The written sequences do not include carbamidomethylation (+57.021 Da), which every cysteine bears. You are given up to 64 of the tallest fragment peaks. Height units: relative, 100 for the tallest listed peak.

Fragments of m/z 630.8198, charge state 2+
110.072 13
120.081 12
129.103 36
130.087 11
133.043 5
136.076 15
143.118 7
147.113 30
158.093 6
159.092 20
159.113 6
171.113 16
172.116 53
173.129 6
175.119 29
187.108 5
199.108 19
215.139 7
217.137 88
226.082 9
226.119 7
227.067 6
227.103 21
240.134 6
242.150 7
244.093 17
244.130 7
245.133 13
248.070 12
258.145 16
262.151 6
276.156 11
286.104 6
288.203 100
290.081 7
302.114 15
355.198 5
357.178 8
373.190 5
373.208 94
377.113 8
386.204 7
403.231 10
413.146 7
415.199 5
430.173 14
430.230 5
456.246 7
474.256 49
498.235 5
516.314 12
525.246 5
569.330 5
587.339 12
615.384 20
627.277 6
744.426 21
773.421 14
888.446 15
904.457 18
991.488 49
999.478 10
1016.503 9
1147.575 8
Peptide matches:
1. MLQDWITPEK (99%)
Elemental formula: C57H89N13O17S
Error: +2.4 ppm
Bonds covered: 8 of 9
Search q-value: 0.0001
From protein: Glutamyl aminopeptidase (Enpep, P16406)
Position in protein: 480-489
Measured neutral mass: 1259.625 Da
Fragment annotation: 129.103 [y1-H2O]; 130.087 [y1-NH3]; 147.113 [y1]; 159.092 [Imm-W]; 217.137 [a2]; 245.133 [b2]; 258.145 [y2-H2O]; 276.156 [y2]; 355.198 [y3-H2O]; 357.178 [int. LQD]; 373.190 [b3]; 373.208 [y3]; 415.199 [int. DWI]; 430.173 [int. QDW]; 456.246 [y4-H2O]; 474.256 [y4]; 569.330 [y5-H2O]; 587.339 [y5]; 773.421 [y6]; 999.478 [y8-NH3]; 1016.503 [y8]
Another precursor seems to contribute: LGVSCEVIDLR (2+, m/z 630.84): 171.113 [b2]; 175.119 [y1]; 288.203 [y2]; 403.231 [y3]; 516.314 [y4]; 615.384 [y5]; 744.426 [y6]; 904.457 [y7]; 991.488 [y8]; 1147.575 [y10]

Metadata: The biological source of the sample is Mus musculus. AT2 cells isolated, proteins extracted by MPLEx, reduced, alkylated, trypsin digested, C18 desalted; nanoLC (70 cm C18) on Q Exactive HF-X, data-dependent HCD, label-free. Conditions of this sample: strain: C57BL/6J; material: isolated lung alveolar type 2 cells; genotype: Sftpc I73T knock-in (I73T/CreERT). The protein sample was treated with trypsin for digestion. The fragments were produced by HCD.